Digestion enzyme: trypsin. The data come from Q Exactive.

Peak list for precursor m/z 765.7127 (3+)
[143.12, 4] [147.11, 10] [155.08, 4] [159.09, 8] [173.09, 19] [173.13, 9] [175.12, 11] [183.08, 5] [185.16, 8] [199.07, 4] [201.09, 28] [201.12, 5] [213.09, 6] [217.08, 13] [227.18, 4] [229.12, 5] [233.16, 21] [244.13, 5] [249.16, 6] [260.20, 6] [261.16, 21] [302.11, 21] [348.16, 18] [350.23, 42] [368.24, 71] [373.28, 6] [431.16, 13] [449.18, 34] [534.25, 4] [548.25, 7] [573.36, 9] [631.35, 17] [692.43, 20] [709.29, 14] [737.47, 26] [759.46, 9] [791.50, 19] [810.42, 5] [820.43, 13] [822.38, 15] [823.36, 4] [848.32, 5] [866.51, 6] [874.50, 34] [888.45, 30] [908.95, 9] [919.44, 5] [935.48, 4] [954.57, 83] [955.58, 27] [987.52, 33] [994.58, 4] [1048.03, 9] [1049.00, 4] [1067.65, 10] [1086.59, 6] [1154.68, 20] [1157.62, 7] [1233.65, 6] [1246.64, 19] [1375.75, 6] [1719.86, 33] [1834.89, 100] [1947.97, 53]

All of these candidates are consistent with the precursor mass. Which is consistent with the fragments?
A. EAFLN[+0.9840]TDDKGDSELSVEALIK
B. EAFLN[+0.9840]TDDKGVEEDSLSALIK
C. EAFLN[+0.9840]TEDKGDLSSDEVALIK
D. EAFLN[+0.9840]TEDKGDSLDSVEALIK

Select D (EAFLN[+0.9840]TEDKGDSLDSVEALIK). The b and y ions that match come to 11 for A, 9 for B, 11 for C and 13 for D.

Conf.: 0.95
Interpreted peaks:
mz,ion
1834.89,y17
1947.97,y18
874.50,y8
1719.86,y16
201.09,b2
1246.64,y12
173.09,a2
348.16,b3
147.11,y1
908.95,y17-H2O(2+)
573.36,y5
759.46,y7
1048.03,y19(2+)
373.28,y3
260.20,y2
183.08,b2-H2O